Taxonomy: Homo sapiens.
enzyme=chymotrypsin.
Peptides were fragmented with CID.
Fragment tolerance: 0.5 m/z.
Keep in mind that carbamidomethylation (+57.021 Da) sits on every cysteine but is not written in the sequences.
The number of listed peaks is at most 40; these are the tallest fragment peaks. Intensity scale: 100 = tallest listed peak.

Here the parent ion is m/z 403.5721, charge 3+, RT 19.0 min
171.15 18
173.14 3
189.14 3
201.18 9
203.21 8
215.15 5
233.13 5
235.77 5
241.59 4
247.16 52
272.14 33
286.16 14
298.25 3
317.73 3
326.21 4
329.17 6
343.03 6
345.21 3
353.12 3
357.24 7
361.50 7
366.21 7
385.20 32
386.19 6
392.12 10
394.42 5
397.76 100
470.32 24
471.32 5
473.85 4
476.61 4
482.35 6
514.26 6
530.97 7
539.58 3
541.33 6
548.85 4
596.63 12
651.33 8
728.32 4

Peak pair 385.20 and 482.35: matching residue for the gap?
The spacing of 97.15 matches proline (P), whose residue mass is 97.05.

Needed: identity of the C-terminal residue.
Leucine or isoleucine, written L/I.

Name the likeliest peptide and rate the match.
  QQKPGKAPELL	highly likely

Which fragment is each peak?
247.16 (b7+++) | 385.20 (b3) | 386.19 (b3 iso1) | 397.76 (parent-H2O+++) | 482.35 (b4)